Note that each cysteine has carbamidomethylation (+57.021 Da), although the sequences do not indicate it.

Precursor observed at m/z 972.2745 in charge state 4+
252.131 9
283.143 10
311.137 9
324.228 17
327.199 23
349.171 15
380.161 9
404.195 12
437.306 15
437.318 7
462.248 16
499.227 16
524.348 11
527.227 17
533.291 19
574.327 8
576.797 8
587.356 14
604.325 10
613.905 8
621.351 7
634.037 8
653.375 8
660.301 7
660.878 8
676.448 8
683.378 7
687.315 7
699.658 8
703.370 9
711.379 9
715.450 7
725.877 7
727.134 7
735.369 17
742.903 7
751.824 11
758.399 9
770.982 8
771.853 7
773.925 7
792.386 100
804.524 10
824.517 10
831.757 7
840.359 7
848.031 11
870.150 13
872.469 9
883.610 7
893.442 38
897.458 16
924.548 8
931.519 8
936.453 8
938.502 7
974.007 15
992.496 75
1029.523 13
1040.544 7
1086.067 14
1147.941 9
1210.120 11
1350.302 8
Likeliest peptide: YFSFPGELLMRMLQMLVLPLIISSLVTGMAALDSK with an M+1 precursor
Confidence in the match: moderate, 65%
Runners-up: YFSFPGELLMRMLQ(+0.98)MLVLPLIISSLVTGMAALDSK - very low, 15%; none of these - very low, 20%
The extra dalton could be deamidation or an isotope peak.
Observed mass: 3885.069 Da (M+1 peak)
Fragment ions under the best match: 349.171 y3, 462.248 y4, 533.291 y5, 604.325 y6, 735.369 y7, 792.386 y8, 893.442 y9, 992.496 y10, 311.137 b2, 380.161 b3-H2O, 527.227 b4-H2O, 283.143 a2, 324.228 internal-LPL, 437.306 internal-LPLI

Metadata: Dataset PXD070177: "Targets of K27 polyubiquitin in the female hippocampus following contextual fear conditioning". Species: Rattus norvegicus. Proteolytic enzyme: trypsin. Acquisition instrument: Bruker Daltonics timsTOF series.